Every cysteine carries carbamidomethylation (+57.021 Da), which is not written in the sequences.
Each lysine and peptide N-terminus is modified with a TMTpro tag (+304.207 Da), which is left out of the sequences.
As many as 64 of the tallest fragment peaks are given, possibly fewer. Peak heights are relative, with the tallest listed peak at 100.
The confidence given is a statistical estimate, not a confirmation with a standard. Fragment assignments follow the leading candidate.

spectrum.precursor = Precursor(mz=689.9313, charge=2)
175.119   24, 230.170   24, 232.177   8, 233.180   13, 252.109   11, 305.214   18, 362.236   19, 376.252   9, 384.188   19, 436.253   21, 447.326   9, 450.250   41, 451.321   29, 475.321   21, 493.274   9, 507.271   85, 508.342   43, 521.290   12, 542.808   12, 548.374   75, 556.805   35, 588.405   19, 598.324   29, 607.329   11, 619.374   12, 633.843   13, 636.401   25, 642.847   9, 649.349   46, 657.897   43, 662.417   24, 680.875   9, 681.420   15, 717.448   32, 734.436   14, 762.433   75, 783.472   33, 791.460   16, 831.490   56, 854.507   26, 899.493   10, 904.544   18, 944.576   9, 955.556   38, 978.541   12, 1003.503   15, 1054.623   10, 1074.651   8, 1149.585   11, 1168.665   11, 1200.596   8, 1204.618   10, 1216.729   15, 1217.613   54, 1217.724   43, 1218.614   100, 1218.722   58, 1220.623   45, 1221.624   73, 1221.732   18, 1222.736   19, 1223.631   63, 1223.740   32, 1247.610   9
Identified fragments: [(451.32, "y1 +K"), (548.37, "y2 +P"), (662.42, "y3 +N"), (791.46, "y4 +E"), (904.54, "y5 +L"), (362.24, "b1 +G"), (475.32, "b2 +I"), (588.41, "b3 +L"), (717.45, "b4 +E"), (831.49, "b5 +N"), (447.33, "a2"), (681.42, "prec-NH3²⁺"), (305.21, "intact tag")]
Best hit: GILENPK (prob. 98%)
Chemical formula: C50[13C]14H109N11[15N]4O17; Mass error: +0.3 ppm; Explained intensity: 20%

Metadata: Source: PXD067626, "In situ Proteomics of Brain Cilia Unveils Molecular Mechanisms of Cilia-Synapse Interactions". Sample origin: Mus musculus. Experimental condition: extract: streptavidin-enriched biotinylated proteins; fraction: fraction 7. The protein sample was treated with trypsin for digestion. The data were collected using HCD fragmentation.